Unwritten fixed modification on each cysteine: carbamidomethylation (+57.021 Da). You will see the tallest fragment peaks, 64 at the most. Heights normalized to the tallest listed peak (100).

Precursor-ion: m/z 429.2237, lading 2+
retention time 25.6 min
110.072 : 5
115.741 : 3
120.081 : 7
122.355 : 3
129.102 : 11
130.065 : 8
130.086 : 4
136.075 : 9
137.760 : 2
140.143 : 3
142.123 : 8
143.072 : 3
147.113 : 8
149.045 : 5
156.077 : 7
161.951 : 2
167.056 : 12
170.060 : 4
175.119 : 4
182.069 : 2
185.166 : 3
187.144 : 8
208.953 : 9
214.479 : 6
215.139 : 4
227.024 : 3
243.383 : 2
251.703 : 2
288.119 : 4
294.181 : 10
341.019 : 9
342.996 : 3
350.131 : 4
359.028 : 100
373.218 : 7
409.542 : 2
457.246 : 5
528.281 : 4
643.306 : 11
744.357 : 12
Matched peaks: y1 at 147.113, y2 at 294.181, y3 at 457.246, y4 at 528.281, y5 at 643.306, y6 at 744.357, b2 at 215.139, y1-H2O at 129.102, y1-NH3 at 130.086, a2 at 187.144, internal-TDA at 288.119, imm F at 120.081, imm Y at 136.075
Interpretation: LTDAYFK (very strong, 99%)
Theoretical neutral mass: 856.4331 Da; Share of listed intensity explained: 30%; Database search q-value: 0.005; Source protein: Large ribosomal subunit protein eL6 (RPL6, Q02878); Protein's organism: Homo sapiens; Order not fixed by the main ion series: none

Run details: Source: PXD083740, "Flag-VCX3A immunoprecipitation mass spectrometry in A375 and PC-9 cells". Source organism: Homo sapiens. Recorded for this sample: material: nuclear extract; genotype: doxycycline-inducible 3xFlag-VCX3A; extract: anti-Flag immunoprecipitate. Proteins were subjected to digestion with trypsin. Acquired on Q Exactive HF with HCD.